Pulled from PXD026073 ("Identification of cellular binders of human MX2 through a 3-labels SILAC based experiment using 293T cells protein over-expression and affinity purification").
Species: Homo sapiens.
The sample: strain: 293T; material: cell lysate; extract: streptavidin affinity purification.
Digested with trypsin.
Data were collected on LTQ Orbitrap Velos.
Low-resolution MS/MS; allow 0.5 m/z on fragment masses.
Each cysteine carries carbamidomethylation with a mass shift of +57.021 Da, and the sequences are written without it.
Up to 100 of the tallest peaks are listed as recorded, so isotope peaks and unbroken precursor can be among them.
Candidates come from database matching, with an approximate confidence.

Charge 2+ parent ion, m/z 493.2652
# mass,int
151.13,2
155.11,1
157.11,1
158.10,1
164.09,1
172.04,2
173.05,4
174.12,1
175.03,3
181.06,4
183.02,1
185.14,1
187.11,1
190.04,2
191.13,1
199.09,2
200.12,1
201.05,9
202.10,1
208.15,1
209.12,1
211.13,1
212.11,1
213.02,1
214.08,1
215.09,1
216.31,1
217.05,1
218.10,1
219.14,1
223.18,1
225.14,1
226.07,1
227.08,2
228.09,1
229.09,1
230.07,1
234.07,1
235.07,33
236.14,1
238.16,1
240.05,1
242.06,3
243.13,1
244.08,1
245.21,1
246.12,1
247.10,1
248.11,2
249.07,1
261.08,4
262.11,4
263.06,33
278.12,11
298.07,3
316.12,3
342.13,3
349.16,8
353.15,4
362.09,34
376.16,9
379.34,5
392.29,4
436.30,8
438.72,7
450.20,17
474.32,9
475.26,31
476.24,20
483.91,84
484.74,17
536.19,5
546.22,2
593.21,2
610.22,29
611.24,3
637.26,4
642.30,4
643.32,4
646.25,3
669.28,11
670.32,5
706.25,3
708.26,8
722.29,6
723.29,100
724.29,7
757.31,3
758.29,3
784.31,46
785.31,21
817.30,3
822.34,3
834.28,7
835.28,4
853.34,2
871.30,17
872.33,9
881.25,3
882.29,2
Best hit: YVLCTAPR(+6.02)
P(correct): 99%
Modified residues: a heavy SILAC label on R8 | Precursor error: +0.0 ppm | Intensity explained: 55% | Backbone bonds with an ion: 7 of 7 | Protein: DNA replication licensing factor MCM3 (MCM3, P25205) | Residues: 357-364
Assignments:
ion	m/z
y1	181.06
y2	278.12
y3	349.16
y4	450.20
y5	610.22
y6	723.29
y6++	362.09
y7	822.34
b2	263.06
b3	376.16
b4	536.19
b5	637.26
b6	708.26
y2-NH3	261.08
y5-NH3	593.21
y6-NH3	706.25
a2	235.07
precursor-H2O++	483.91
y5 13C	611.24
y6 13C	724.29